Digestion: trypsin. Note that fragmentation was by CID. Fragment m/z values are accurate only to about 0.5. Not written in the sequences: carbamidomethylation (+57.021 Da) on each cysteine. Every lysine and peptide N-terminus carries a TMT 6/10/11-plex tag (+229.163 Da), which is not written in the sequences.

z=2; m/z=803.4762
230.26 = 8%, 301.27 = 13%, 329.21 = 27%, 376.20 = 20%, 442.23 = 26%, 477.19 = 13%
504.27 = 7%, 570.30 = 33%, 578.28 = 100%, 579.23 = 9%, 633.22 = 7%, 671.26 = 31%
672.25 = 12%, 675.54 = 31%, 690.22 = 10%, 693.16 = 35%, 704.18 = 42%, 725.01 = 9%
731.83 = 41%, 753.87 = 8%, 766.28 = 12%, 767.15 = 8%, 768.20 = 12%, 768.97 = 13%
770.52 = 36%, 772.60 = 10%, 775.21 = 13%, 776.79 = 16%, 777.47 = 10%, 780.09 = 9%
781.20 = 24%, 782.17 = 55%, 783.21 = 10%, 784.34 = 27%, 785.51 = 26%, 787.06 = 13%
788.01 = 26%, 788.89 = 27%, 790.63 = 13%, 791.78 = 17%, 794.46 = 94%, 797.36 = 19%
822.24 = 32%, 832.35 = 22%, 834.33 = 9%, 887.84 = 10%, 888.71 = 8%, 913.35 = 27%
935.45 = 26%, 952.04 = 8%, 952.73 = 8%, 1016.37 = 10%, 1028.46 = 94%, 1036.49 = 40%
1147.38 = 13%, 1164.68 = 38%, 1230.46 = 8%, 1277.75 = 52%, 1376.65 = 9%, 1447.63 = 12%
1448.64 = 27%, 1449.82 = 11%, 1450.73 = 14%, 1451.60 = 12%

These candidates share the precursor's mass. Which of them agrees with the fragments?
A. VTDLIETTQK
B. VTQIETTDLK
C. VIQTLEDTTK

Choose C, VIQTLEDTTK.

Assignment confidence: 99%
Peak assignments: 376.20 is y1+ | 477.19 is y2+ | 578.28 is y3+ | 693.16 is y4+ | 822.24 is y5+ | 935.45 is y6+ | 1036.49 is y7+ | 1164.68 is y8+ | 1277.75 is y9+ | 329.21 is b1+ | 442.23 is b2+ | 570.30 is b3+ | 671.26 is b4+ | 784.34 is b5+ | 913.35 is b6+ | 1028.46 is b7+ | 1230.46 is b9+ | 766.28 is b5-H2O+ | 301.27 is a1+ | 794.46 is precursor-H2O++ | 579.23 is y3+ M+1 | 672.25 is b4+ M+1 | 767.15 is b5-H2O+ M+1